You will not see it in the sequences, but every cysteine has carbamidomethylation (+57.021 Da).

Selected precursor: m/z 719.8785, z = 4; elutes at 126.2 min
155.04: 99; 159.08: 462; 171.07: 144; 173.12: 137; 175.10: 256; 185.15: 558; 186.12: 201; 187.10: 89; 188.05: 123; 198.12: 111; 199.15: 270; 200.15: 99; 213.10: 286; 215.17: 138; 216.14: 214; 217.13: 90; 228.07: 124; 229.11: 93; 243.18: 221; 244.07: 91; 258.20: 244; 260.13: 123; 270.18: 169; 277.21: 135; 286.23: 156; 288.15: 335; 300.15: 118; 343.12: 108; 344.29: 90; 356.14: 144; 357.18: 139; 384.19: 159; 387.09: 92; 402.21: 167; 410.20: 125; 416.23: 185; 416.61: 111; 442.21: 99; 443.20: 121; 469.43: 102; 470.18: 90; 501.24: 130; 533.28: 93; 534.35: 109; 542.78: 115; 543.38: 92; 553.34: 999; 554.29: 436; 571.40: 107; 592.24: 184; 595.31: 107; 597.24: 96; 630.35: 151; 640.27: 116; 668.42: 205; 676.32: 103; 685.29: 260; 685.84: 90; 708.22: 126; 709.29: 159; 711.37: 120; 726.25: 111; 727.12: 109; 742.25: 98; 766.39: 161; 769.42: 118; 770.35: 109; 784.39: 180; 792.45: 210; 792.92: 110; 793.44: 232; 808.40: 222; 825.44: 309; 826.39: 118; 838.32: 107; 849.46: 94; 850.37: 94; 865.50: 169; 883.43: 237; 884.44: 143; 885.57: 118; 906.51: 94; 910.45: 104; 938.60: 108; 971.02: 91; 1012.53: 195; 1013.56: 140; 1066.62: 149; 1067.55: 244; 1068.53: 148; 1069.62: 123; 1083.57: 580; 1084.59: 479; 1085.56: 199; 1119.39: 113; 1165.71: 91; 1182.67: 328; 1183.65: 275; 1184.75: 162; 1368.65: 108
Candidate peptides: {"VLGPDSAANLELINTWVAENTN[Deamidated]HKIR": 0.95}
PTMs: deamidation on N22 | Molecular formula: C126H202N36O41 | Calculated monoisotopic mass: 2875.4828 Da | Share of listed intensity explained: 48% | Backbone bonds with an ion: 18 of 25 | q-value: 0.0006 | Protein match: Plasma protease C1 inhibitor (Serping1, P97290) | Observed mass: 2875.485 Da | Residues the ladder does not order: V1-L2, P4-A7, L10-E11, N14-T15
Labelled peaks:
159.08	imm W
175.10	y(1)
185.15	a(2)
213.10	b(2)
270.18	b(3)
277.21	y(4)++
288.15	y(2)
416.23	y(3)
553.34	y(4)
554.29	y(4) iso1
640.27	b(7)
668.42	y(5)
711.37	b(8)
769.42	y(6)
792.45	y(13)++
808.40	b(9)-NH3
825.44	b(9)
826.39	b(9) iso1
865.50	y(7)-H2O
883.43	y(7)
884.44	y(7) iso1
1012.53	y(8)
1013.56	y(8) iso1
1067.55	b(11)
1068.53	b(11) iso1
1083.57	y(9)
1084.59	y(9) iso1
1182.67	y(10)
1183.65	y(10) iso1
1368.65	y(11)

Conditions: Sample species: Mus musculus. Peptides were generated by digestion with trypsin. Fragment m/z values are accurate only to about 0.5.